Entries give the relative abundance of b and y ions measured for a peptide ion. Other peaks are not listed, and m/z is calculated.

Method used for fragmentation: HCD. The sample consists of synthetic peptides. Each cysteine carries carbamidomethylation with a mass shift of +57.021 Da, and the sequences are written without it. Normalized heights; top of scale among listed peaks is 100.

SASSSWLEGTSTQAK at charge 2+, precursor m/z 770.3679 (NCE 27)
	(147.113) 6 [y1]
	(159.076) 19 [b2]
	(218.150) 10 [y2]
	(246.108) 14 [b3]
	(333.140) 4 [b4]
	(346.208) 6 [y3]
	(420.173) 8 [b5]
	(447.256) 10 [y4]
	(534.288) 20 [y5]
	(560.785) 4 [y10^2]
	(604.301) 2 [y11^2]
	(606.252) 8 [b6]
	(635.336) 13 [y6]
	(647.817) 1 [y12^2]
	(691.333) 8 [y13^2]
	(692.357) 86 [y7]
	(719.336) 7 [b7]
	(821.400) 100 [y8]
	(848.378) 6 [b8]
	(905.400) 1 [b9]
	(934.484) 88 [y9]
	(1006.448) 1 [b10]
	(1120.563) 41 [y10]
	(1207.595) 23 [y11]
	(1294.627) 11 [y12]
	(1322.586) 1 [b13]
	(1381.659) 7 [y13]
	(1393.623) 1 [b14]

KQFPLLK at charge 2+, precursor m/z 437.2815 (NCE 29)
	(147.113) 100 [y1]
	(235.670) 2 [y4^2]
	(251.145) 4 [b4^2]
	(257.161) 11 [b2]
	(260.197) 58 [y2]
	(364.229) 5 [b6^2]
	(373.234) 1 [y6^2]
	(373.281) 10 [y3]
	(404.229) 29 [b3]
	(470.334) 98 [y4]
	(501.282) 16 [b4]
	(614.366) 57 [b5]
	(617.402) 98 [y5]
	(727.450) 49 [b6]
	(745.461) 64 [y6]

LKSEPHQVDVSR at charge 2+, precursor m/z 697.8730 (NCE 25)
	(175.119) 7 [y1]
	(242.186) 21 [b2]
	(262.151) 6 [y2]
	(361.219) 36 [y3]
	(458.261) 36 [b4]
	(469.246) 25 [y8^2]
	(476.246) 11 [y4]
	(575.315) 7 [y5]
	(577.283) 75 [y10^2]
	(641.331) 26 [y11^2]
	(692.373) 10 [b6]
	(703.373) 8 [y6]
	(919.500) 7 [b8]
	(937.485) 100 [y8]
	(1034.526) 24 [b9]
	(1066.528) 14 [y9]
	(1153.560) 54 [y10]
	(1220.627) 6 [b11]

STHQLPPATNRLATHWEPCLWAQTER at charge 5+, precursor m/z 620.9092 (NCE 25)
	(175.119) 10 [y1]
	(267.138) 6 [y4^2]
	(302.656) 6 [y5^2]
	(304.162) 3 [y2]
	(326.146) 3 [b3]
	(395.696) 9 [y6^2]
	(405.209) 35 [y3]
	(533.268) 60 [y4]
	(567.289) 10 [b5]
	(580.779) 5 [y9^2]
	(602.315) 7 [b11^2]
	(604.305) 100 [y5]
	(647.662) 20 [b17^3]
	(680.013) 8 [b18^3]
	(685.339) 4 [y16^3]
	(694.376) 4 [b13^2]
	(723.353) 3 [y17^3]
	(733.357) 88 [b19^3]
	(761.394) 12 [b7]
	(771.052) 72 [b20^3]
	(790.384) 47 [y6]
	(833.078) 5 [b21^3]
	(970.990) 17 [b17^2]
	(971.484) 20 [y24^3]
	(1156.074) 4 [b20^2]

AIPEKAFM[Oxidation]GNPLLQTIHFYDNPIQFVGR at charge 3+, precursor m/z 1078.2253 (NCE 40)
	(175.119) 22 [y1]
	(185.128) 11 [b2]
	(232.140) 20 [y2]
	(282.181) 3 [b3]
	(331.209) 13 [y3]
	(478.277) 25 [y4]
	(606.336) 21 [y5]
	(610.356) 9 [b6]
	(719.420) 4 [y6]
	(746.870) 8 [y12^2]
	(757.424) 4 [b7]
	(814.429) 3 [b15^2]
	(816.473) 48 [y7]
	(930.516) 100 [y8]
	(974.507) 4 [y16^2]
	(1045.542) 20 [y9]
	(1079.576) 5 [y18^2]
	(1208.606) 44 [y10]
	(1355.674) 46 [y11]
	(1492.733) 40 [y12]
	(1605.817) 7 [y13]
	(1706.865) 9 [y14]
	(1834.923) 4 [y15]

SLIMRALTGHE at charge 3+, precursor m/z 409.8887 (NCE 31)
	(148.060) 5 [y1]
	(201.123) 18 [b2]
	(285.119) 17 [y2]
	(342.141) 6 [y3]
	(392.209) 4 [y7^2]
	(443.188) 6 [y4]
	(457.729) 36 [y8^2]
	(472.273) 3 [b9^2]
	(514.271) 100 [y9^2]
	(570.813) 6 [y10^2]
	(627.310) 3 [y6]
	(783.411) 2 [y7]
	(914.451) 2 [y8]

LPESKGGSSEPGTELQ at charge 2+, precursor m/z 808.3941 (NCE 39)
	(147.076) 100 [y1]
	(211.144) 19 [b2]
	(260.160) 42 [y2]
	(340.187) 13 [b3]
	(427.219) 9 [b4]
	(486.735) 2 [b10^2]
	(490.251) 1 [y4]
	(535.262) 2 [b11^2]
	(555.314) 10 [b5]
	(563.772) 2 [b12^2]
	(612.335) 5 [b6]
	(614.296) 1 [b13^2]
	(644.325) 25 [y6]
	(669.357) 5 [b7]
	(756.389) 4 [b8]
	(843.421) 4 [b9]
	(972.463) 28 [b10]
	(1126.537) 2 [b12]
	(1227.585) 2 [b13]
	(1356.628) 3 [b14]